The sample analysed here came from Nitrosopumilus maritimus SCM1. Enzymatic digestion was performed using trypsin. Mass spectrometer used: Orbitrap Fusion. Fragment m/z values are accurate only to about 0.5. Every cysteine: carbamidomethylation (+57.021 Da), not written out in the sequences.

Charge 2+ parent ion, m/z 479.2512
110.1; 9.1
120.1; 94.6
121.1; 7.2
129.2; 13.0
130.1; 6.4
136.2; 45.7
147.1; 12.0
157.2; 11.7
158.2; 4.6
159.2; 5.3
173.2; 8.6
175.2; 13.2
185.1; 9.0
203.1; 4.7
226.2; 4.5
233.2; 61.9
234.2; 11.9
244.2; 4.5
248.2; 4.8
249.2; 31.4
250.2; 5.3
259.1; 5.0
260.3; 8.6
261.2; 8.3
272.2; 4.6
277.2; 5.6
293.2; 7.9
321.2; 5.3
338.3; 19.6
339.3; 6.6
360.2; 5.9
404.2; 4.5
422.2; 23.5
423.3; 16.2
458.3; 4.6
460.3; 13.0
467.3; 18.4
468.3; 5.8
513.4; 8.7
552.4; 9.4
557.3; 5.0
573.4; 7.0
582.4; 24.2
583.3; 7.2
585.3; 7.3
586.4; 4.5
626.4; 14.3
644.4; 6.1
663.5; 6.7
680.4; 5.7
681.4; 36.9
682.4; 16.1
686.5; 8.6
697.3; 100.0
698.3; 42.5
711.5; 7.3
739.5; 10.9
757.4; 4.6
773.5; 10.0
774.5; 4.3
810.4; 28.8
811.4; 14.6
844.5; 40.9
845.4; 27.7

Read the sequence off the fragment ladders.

Taking the precursor at m/z 479.2512 with its charge of 2+, we get a neutral mass of 956.488 Da.

From the C-terminus, the y series, with water plus one proton (19.018) as its origin:
y1 147.1: +128.1 = K/Q
y2 260.3: +113.2 = L/I
y3 423.3: +163.0 = Y
y4 552.4: +129.1 = E
y5 681.4: +129.0 = E
y6 844.5: +163.1 = Y
Subtracting the last y ion from MH+: 113.0 = L/I

IYEEYIK, calculated mass 956.485 Da, is the peptide that was matched. These steps cannot tell L from I or K from Q.

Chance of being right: 99%
Assigned peaks:
147.1 → y1
260.3 → y2
423.3 → y3
552.4 → y4
681.4 → y5
844.5 → y6
277.2 → b2
129.2 → y1-H2O
259.1 → b2-H2O
680.4 → b5-H2O
249.2 → a2
136.2 → Imm-Y
682.4 → y5+i
845.4 → y6+i